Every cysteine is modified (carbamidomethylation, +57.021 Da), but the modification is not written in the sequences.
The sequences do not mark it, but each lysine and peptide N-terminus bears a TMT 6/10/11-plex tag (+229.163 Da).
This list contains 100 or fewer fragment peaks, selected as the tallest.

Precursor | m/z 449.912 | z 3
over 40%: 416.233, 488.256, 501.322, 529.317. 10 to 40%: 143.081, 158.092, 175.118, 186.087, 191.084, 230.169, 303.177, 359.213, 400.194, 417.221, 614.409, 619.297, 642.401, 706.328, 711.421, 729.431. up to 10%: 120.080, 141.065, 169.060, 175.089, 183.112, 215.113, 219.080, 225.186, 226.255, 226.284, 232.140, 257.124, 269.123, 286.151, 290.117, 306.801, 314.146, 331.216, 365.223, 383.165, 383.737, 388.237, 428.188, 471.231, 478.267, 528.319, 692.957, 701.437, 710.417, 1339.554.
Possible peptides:
#1 EGLLSMANAGR (99%)
Chemical formula: C53[13C]4H99N16[15N]O18S; Cleavages seen: 10 of 10; From protein: Peptidyl-prolyl cis-trans isomerase D (PPID, Q08752); Species: Homo sapiens; Measured neutral mass: 1346.714 Da; Order not shown by the fragments: none
What each peak is:
- y1-NH3, 158.092
- y1, 175.118
- internal-AN, 186.087
- internal-SM-CO, 191.084
- y2-NH3, 215.113
- internal-SM, 219.080
- intact tag, 230.169
- y2, 232.140
- internal-ANA, 257.124
- y3-NH3, 286.151
- internal-SMA, 290.117
- y3, 303.177
- internal-ANAG, 314.146
- a1, 331.216
- b1, 359.213
- a2, 388.237
- y4-NH3, 400.194
- b2, 416.233
- y4, 417.221
- y5-NH3, 471.231
- y5, 488.256
- a3, 501.322
- b3, 529.317
- a4, 614.409
- y6, 619.297
- b4, 642.401
- a5, 701.437
- y7, 706.328
- b5-H2O, 711.421
- b5, 729.431

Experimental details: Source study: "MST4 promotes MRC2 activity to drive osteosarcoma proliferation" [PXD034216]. Sample organism: Homo sapiens. Recorded for this sample: strain: SaOS-2; material: osteosarcoma cells; tmt mix: MST4 overexpression and empty vector control, three replicates each. Proteins were proteolysed with trypsin. Instrument = Orbitrap Fusion; fragmentation = HCD.